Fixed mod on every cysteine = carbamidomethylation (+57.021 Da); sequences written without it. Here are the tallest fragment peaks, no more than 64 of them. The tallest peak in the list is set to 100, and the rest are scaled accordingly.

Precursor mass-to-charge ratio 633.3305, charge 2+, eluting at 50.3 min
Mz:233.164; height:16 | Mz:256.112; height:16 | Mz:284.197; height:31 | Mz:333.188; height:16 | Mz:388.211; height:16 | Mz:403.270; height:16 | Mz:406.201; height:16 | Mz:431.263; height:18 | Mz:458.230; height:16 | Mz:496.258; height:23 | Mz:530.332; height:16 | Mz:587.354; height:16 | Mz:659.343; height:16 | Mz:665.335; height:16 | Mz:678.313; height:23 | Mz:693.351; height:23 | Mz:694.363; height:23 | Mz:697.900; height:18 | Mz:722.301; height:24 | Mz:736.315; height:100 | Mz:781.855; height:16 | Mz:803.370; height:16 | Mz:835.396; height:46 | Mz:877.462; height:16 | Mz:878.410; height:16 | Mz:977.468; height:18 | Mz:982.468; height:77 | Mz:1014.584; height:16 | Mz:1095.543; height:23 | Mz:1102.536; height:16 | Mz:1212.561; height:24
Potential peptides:
- AVLFVGLCDSGK (confidence 0.99)
Molecular formula: C56H92N14O17S | Calculated mass: 1264.6486 Da | Mass error: -1.7 ppm | Explained intensity: 49% | Bonds covered: 6 of 11 | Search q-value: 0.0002 | Measured neutral mass: 1264.646 Da
Annotation:
* 406.201 = y4
* 736.315 = y7 +GLC
* 835.396 = y8 +V
* 982.468 = y9 +F
* 1095.543 = y10 +L
* 284.197 = b3 +AVL
* 431.263 = b4 +F
* 530.332 = b5 +V
* 587.354 = b6 +G
* 403.270 = a4

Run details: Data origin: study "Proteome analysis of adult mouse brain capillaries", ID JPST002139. The biological source of the sample is Mus musculus. Conditions of this sample: time: adult. The proteins were cleaved with trypsin. The mass spectrometer used for acquisition was TripleTOF 5600.